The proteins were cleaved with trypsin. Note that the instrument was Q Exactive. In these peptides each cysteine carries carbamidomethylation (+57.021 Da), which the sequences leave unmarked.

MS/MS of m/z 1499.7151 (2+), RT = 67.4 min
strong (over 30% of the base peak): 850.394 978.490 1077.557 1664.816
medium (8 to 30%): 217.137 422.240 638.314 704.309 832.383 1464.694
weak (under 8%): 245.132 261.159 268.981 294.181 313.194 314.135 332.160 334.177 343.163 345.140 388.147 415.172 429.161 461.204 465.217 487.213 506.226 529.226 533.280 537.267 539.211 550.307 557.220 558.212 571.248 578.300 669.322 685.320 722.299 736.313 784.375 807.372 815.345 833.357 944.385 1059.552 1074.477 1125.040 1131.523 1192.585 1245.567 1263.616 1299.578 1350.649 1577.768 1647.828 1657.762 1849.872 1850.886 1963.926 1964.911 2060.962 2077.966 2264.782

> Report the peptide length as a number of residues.
Peptide length = 28 residues.

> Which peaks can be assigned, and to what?
- a2, 217.137
- b2, 245.132
- y2, 294.181
- int. PDT, 314.135
- int. LYG, 334.177
- int. GLGD, 343.163
- int. TDGA, 345.140
- int. NSAD, 388.147
- int. NNW, 415.172
- y4, 422.240
- int. PDTD, 429.161
- b4, 465.217
- y5, 537.267
- a5, 550.307
- int. PDTDGA, 557.220
- b5, 578.300
- y6, 638.314
- y7-NH3, 736.313
- b8, 807.372
- y8-H2O, 832.383
- y8, 850.394
- y9, 978.490
- y10-H2O, 1059.552
- y10, 1077.557
- y21++, 1125.040
- b11-NH3, 1131.523
- y11, 1192.585
- y12, 1263.616
- y13, 1350.649
- y14, 1464.694
- y15, 1577.768
- y16, 1664.816
- y17, 1850.886
- y19-H2O, 2060.962

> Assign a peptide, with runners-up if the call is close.
- MLYGLGDGLNNWSINSADVKPDTDGAFK - 99%

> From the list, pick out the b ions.
b2, b4, b5 and b8.